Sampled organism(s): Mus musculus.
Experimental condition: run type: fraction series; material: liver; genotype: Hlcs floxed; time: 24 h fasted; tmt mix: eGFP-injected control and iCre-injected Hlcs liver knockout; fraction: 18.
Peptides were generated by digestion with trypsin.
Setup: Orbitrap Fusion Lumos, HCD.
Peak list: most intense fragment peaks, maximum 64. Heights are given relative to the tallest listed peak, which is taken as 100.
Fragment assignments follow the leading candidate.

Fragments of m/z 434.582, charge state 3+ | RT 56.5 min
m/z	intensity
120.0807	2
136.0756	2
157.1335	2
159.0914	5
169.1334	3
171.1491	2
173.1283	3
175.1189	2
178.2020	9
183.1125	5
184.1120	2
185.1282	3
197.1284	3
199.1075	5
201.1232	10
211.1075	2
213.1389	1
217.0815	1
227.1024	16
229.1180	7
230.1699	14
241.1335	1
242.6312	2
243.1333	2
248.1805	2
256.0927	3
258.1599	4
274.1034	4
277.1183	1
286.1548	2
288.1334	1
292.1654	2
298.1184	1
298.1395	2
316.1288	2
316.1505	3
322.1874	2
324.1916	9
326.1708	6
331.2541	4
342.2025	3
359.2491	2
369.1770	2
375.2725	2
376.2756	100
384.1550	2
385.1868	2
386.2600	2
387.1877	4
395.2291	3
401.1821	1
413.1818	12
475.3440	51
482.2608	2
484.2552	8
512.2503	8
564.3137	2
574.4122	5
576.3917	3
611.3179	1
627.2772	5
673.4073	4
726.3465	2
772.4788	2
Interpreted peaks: 376.2756 y1; 475.3440 y2; 576.3917 y3; 197.1284 b2; 326.1708 b3; 512.2503 b4; 611.3179 b5; 726.3465 b6; 359.2491 y1-17; 673.4073 y4-18; 772.4788 y5-18; 169.1334 a2; 484.2552 a4; 173.1283 internal TV-28; 183.1125 internal TV-18; 199.1075 internal PE-28; 201.1232 internal TV; 217.0815 internal DT; 227.1024 internal PE; 258.1599 internal WV-28; 286.1548 internal WV; 288.1334 internal EW-28; 298.1184 internal EW-18; 298.1395 internal VDT-18; 316.1288 internal EW; 316.1505 internal VDT; 401.1821 internal WVD; 413.1818 internal PEW; 627.2772 internal PEWVD; 159.0914 immonium W; 230.1699 intact tag
Proposed sequence: VPEWVDTVK[+229.1629]
Confidence: firm, 99%
PTMs: a TMT 6/10/11-plex tag on K9
Calculated mass: 1300.7230 Da
Share of listed intensity explained: 76%
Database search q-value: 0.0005